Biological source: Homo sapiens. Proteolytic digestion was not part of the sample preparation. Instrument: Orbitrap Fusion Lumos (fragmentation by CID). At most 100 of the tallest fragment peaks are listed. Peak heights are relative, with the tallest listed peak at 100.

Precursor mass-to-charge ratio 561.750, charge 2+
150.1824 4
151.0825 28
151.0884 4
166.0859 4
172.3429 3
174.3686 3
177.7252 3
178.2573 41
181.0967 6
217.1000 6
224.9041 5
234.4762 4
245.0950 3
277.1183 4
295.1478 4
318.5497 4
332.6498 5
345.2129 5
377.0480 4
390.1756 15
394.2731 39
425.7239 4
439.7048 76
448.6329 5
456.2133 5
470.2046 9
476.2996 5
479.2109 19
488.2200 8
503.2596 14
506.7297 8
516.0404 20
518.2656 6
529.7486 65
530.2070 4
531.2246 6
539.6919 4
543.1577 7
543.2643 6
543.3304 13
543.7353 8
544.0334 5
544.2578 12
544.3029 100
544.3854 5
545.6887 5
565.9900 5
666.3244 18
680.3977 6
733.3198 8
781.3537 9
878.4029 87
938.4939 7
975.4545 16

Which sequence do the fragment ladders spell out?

For the precursor at m/z 561.750 in charge state 2+, the neutral mass is 1121.485 Da.

y ladder (C-terminus first), start = water + proton (19.018):
y1 166.0859: +147.0681 = F
y3 390.1756: +224.0897 = possibly H + S (order not shown)
y4 503.2596: +113.0840 = L/I
y5 666.3244: +163.0648 = Y
y6 781.3537: +115.0293 = D
y7 878.4029: +97.0492 = P
y8 975.4545: +97.0516 = P
The gap from the last y ion to the whole peptide (MH+) is 147.04, which corresponds to M(+15.99)

Beginning at a proton (1.007), read the b ions from the N-terminus:
b2 245.0950: +244.0877 = possibly D + E, or M(+15.99) + P (order not shown)
b 733.3198: +488.2248 = a gap that this step does not resolve
(MH+ - H2O) less the final b ion: 371.16 = a gap that this step does not resolve

From these steps alone: M[Oxidation]PPDYL[224.0897]F. L = Leu or Ile.

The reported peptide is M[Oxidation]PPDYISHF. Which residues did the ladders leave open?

224.0897 Da is SH, whose residues add up to 224.091.
The peptide's calculated mass is 1121.485 Da.

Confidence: 0.99
Peaks accounted for: 166.09 = y_1; 390.18 = y_3; 503.26 = y_4; 666.32 = y_5; 781.35 = y_6; 878.40 = y_7; 439.70 = y_7(2+); 975.45 = y_8; 245.10 = b_2; 733.32 = b_6; 479.21 = b_8(2+); 181.10 = b_2-64; 470.20 = b_8-18(2+); 217.10 = a_2; 529.75 = precursor-64(2+)